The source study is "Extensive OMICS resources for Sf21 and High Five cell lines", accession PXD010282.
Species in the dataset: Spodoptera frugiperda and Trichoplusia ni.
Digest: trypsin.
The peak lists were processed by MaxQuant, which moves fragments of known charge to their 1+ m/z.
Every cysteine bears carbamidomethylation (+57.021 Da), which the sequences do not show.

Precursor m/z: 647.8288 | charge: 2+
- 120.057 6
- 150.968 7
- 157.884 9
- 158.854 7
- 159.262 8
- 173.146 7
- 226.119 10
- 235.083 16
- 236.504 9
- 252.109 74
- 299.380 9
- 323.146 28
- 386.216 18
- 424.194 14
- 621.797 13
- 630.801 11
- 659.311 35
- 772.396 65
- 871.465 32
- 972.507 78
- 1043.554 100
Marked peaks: {"b2-NH3": 235.083, "b2": 252.109, "b3": 323.146, "y3": 386.216, "b4": 424.194, "y6": 659.311, "y7": 772.396, "y8": 871.465, "y9": 972.507, "y10": 1043.554}
Leading candidate: NHATVIGSEPNR (high, 99%)
Molecular formula: C53H87N19O19
Theoretical neutral mass: 1293.6426 Da
Error: +0.4 ppm
Bond coverage: 6 of 11
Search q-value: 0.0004
Cleavage: one end was not made by the enzyme
Order taken from the database: N1-H2, G7-E9, P10-R12